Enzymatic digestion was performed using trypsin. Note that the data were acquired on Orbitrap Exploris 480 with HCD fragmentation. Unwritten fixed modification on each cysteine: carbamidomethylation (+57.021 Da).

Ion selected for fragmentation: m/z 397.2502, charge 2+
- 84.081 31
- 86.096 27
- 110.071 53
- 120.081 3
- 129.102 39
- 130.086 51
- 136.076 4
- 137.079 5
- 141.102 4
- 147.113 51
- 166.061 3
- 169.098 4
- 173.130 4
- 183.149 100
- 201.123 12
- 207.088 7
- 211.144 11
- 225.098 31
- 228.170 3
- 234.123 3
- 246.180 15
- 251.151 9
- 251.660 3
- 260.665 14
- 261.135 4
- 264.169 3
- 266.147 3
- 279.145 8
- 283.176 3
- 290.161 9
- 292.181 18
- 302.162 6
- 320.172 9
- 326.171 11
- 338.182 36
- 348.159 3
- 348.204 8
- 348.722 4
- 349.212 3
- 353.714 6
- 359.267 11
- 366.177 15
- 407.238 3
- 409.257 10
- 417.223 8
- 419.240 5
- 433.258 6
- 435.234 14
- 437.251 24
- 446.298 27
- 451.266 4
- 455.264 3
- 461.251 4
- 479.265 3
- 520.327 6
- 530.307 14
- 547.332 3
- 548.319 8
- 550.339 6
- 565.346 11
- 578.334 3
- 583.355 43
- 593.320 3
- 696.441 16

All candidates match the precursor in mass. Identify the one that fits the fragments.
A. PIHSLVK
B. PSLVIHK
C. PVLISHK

A, i.e. PIHSLVK. b and y ions matched: 12 for A, 3 for B and 3 for C.

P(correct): 99%
Fragment annotation: 147.113 -> y1, 246.180 -> y2, 359.267 -> y3, 446.298 -> y4, 583.355 -> y5, 292.181 -> y5^2+, 696.441 -> y6, 348.722 -> y6^2+, 211.144 -> b2, 348.204 -> b3, 435.234 -> b4, 548.319 -> b5, 129.102 -> y1-H2O, 130.086 -> y1-NH3, 228.170 -> y2-H2O, 565.346 -> y5-H2O, 283.176 -> y5-H2O^2+, 417.223 -> b4-H2O, 530.307 -> b5-H2O, 183.149 -> a2, 407.238 -> a4, 520.327 -> a5, 173.130 -> internal SL-CO, 201.123 -> internal SL, 207.088 -> internal HS-H2O, 225.098 -> internal HS, 251.151 -> internal IH, 320.172 -> internal IHS-H2O, 338.182 -> internal IHS, 437.251 -> internal HSLV, 451.266 -> internal IHSL, 84.081 -> immonium K-NH3, 86.096 -> immonium L/I, 110.071 -> immonium H